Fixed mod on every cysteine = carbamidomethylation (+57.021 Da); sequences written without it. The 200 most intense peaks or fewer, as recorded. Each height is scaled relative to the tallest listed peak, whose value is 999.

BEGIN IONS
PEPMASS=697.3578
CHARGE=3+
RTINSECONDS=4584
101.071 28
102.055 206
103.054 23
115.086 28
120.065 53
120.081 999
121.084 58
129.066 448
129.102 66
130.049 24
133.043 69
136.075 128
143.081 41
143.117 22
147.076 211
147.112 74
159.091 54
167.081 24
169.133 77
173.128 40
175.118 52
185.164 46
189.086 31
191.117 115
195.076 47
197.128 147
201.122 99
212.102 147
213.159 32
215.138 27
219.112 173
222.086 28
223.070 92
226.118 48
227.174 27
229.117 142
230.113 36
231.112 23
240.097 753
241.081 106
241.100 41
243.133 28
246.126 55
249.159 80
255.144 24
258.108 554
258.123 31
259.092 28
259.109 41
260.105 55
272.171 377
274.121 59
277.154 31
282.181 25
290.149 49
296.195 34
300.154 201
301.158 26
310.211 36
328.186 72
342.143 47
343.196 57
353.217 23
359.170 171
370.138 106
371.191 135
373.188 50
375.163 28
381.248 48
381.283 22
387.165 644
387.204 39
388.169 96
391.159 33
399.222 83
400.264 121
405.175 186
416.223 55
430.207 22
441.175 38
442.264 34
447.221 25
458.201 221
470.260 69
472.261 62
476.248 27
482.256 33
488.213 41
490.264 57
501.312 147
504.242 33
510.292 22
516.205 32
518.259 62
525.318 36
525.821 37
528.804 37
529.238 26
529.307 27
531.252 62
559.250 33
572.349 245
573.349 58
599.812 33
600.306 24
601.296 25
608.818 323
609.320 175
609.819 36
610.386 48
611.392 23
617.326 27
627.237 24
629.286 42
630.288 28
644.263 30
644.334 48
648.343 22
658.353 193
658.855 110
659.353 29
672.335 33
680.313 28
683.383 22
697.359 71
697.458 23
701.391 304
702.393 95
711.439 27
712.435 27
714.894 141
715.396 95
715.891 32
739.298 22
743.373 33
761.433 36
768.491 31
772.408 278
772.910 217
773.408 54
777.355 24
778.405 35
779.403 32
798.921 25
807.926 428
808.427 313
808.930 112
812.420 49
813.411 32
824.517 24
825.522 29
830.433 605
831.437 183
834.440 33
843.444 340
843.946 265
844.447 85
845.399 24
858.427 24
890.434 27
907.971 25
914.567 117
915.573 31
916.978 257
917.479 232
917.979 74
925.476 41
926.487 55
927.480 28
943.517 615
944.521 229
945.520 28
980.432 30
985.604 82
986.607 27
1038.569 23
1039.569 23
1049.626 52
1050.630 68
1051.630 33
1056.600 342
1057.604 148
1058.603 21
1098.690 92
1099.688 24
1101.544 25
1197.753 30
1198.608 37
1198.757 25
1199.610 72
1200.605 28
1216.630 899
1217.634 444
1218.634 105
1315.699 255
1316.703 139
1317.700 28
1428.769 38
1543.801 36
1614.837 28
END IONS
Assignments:
- 175.118: y1 +R
- 272.171: y2 +P
- 400.264: y3 +K
- 501.312: y4 +T
- 572.349: y5 +A
- 701.391: y6 +E
- 830.433: y7 +E
- 943.517: y8 +L
- 472.261: y8(2+)
- 1056.600: y9 +L
- 528.804: y9(2+)
- 1216.630: y10 +C
- 608.818: y10(2+)
- 1315.699: y11 +V
- 658.353: y11(2+)
- 714.894: y12(2+) +L
- 1543.801: y13 +D
- 772.408: y13(2+)
- 1614.837: y14 +A
- 807.926: y14(2+)
- 843.444: y15(2+) +A
- 916.978: y16(2+) +F
- 258.108: b2 +EQ
- 405.175: b3 +F
- 255.144: y2-NH3
- 683.383: y6-H2O
- 812.420: y7-H2O
- 813.411: y7-NH3
- 926.487: y8-NH3
- 1039.569: y9-NH3
- 1199.610: y10-NH3
- 599.812: y10-H2O(2+)
- 600.306: y10-NH3(2+)
- 798.921: y14-H2O(2+)
- 834.440: y15-H2O(2+)
- 907.971: y16-H2O(2+)
- 240.097: b2-H2O
- 241.081: b2-NH3
- 387.165: b3-H2O
- 458.201: b4-H2O
- 529.238: b5-H2O
- 644.263: b6-H2O
- 102.055: a1
- 230.113: a2
- 697.359: p(3+)
- 115.086: int AA-CO
- 143.081: int AA
- 185.164: int LV-CO
- 191.117: int FA-CO
- 201.122: int DL-CO
- 213.159: int LV
- 215.138: int LE-CO
- 219.112: int FA
- 227.174: int LL
- 229.117: int DL
- 243.133: int LE
- 246.126: int CL-CO
- 259.092: int EE
- 260.105: int VC
- 274.121: int CL
- 290.149: int FAA
- 300.154: int ADL
- 328.186: int DLV
- 371.191: int AADL
- 373.188: int LVC
- 387.204: int CLL
- 399.222: int ADLV
- 488.213: int DLVC
- 101.071: imm(Q)
- 120.081: imm(F)
- 133.043: imm(C(cam))
- 121.084: imm(F) iso1
- 241.100: b2-H2O iso1
- 259.109: b2 iso1
- 301.158: int ADL iso1
- 388.169: b3-H2O iso1
- 529.307: y9(2+) iso1
- 573.349: y5 iso1
- 609.320: y10(2+) iso1
- 609.819: y10(2+) iso2
- 658.855: y11(2+) iso1
- 659.353: y11(2+) iso2
- 702.393: y6 iso1
- 715.396: y12(2+) iso1
- 715.891: y12(2+) iso2
- 772.910: y13(2+) iso1
- 773.408: y13(2+) iso2
- 808.427: y14(2+) iso1
- 808.930: y14(2+) iso2
- 831.437: y7 iso1
- 843.946: y15(2+) iso1
- 844.447: y15(2+) iso2
- 917.479: y16(2+) iso1
- 917.979: y16(2+) iso2
- 944.521: y8 iso1
- 945.520: y8 iso2
- 1057.604: y9 iso1
- 1058.603: y9 iso2
- 1200.605: y10-NH3 iso1
- 1217.634: y10 iso1
- 1218.634: y10 iso2
- 1316.703: y11 iso1
- 1317.700: y11 iso2
Assignment: EQFAADLVCLLEEATKPR
Certainty: 99%
Modified residues: only the fixed ones; Theoretical neutral mass: 2089.0514 Da; Error: +0.1 ppm; Bonds covered: 16 of 17; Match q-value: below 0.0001; Order not fixed by the main ion series: E1-Q2
Further peaks fit a co-eluting peptide: VPVIAPILMLSIK/2 at m/z 697.45, with y1 147.112, b2 197.128, b3 296.195, y8 914.567, y9 985.604, y10 1098.690, y11 1197.753

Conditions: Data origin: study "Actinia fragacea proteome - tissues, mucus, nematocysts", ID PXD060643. Sample origin: Actinia fragacea. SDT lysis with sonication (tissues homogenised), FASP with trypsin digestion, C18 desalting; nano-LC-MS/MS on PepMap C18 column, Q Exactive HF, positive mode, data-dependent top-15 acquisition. Proteolysis: trypsin. Measured on Q Exactive HF.